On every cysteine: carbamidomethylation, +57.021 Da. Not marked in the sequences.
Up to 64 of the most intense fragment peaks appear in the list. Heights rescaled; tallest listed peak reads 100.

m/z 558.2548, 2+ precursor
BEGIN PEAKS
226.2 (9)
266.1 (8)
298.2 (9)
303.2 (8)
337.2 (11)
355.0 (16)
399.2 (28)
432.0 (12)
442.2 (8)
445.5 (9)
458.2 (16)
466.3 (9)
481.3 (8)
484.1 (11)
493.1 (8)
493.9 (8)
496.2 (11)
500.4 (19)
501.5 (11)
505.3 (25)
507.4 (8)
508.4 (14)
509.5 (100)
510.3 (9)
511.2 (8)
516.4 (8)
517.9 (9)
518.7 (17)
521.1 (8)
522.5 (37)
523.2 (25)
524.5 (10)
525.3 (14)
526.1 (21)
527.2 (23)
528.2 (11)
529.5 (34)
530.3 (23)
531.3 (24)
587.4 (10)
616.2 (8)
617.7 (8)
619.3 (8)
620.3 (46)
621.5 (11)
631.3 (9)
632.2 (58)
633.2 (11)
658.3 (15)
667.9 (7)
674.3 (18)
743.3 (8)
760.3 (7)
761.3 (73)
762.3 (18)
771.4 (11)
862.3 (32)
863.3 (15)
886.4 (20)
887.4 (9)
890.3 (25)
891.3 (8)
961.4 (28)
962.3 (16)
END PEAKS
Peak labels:
ion	m/z
y3 +SWR[Label:13C(6)15N(4)]	458.2
y5 +SS	632.2
y6 +E	761.3
y7 +E	890.3
y8 +A	961.4
y8++	481.3
y9++ +P	529.5
b3 +GPA	226.2
b4 +E	355.0
b5 +E	484.1
b7 +SS	658.3
y4-H2O	527.2
y6-H2O	743.3
b4-H2O	337.2
y5 M+1	633.2
y6 M+1	762.3
y7 M+1	891.3
y8 M+1	962.3
Interpretation: GPAEESSSWR[Label:13C(6)15N(4)] (confidence 99%)
Modifications: a heavy SILAC label on R10
Monoisotopic mass: 1114.4919 Da
Mass error: +2.8 ppm
Share of listed intensity explained: 34%
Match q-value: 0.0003
Protein: Eukaryotic translation initiation factor 3 subunit A (EIF3A, Q14152)
Location: 1251-1260
Taxon: Homo sapiens
Measured neutral mass: 1114.495 Da
Order not shown by the fragments: S8-R10

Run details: The specimen is from Homo sapiens. The sample: strain: RPE-1; material: cell lysate; extract: GFP nanotrap immunoprecipitation; silac channels: GFP (light), GFP-SNX3 (medium), GFP-SNX12 (heavy). The digest was prepared with trypsin. Instrument: LTQ Orbitrap Velos; fragmentation: CID. Fragment masses are of low resolution, good to about 0.5 m/z.